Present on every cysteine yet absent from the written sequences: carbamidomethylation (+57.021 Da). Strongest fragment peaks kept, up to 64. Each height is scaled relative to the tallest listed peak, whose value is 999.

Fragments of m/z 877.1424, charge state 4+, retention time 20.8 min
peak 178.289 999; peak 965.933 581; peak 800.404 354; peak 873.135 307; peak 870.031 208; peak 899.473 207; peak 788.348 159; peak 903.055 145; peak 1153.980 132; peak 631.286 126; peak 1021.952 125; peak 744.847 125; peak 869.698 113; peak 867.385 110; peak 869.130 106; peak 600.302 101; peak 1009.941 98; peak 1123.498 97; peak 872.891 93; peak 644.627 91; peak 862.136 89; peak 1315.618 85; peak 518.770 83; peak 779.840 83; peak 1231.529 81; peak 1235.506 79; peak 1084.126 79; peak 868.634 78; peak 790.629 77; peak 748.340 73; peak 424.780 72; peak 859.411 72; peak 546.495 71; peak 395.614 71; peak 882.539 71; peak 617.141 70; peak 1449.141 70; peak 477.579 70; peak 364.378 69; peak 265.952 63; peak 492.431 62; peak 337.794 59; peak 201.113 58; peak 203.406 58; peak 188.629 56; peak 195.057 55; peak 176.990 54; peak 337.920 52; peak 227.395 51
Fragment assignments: [(800.404, "y7"), (899.473, "y8 +V"), (518.770, "y9²⁺ +H"), (600.302, "y10²⁺ +Y"), (744.847, "y13²⁺ +SSD"), (965.933, "y17²⁺"), (859.411, "b7"), (631.286, "b10²⁺ +WTD"), (788.348, "b13²⁺ +NAE"), (1153.980, "b20²⁺"), (1235.506, "b21²⁺ +Y"), (869.698, "b22³⁺ +H"), (779.840, "b13-NH3²⁺"), (872.891, "p-NH3⁴⁺"), (870.031, "b22³⁺ isotope"), (873.135, "p-NH3⁴⁺ isotope")]
Peptide candidates:
* RMAEENKWTDNAEPTEDSSDYHVTTSQHAR (high, 90%)
PTMs: none
Molecular formula: C144H217N45O56S
Monoisotopic mass: 3504.5237 Da
Precursor mass error: +4.8 ppm
Matched intensity: 45%
Protein's organism: Escherichia coli
Neutral mass: 3504.540 Da
Order not fixed by the main ion series: R1-K7, W8-D10, N11-E13, P14-D17, S18-D20, T24-R30

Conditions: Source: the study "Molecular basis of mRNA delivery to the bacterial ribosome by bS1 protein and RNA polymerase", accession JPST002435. organism=Escherichia coli. Conditions of this sample: fraction: peptide SEC fraction 7. The peptides result from digestion with trypsin. Data were collected with HCD fragmentation on Orbitrap Fusion Lumos.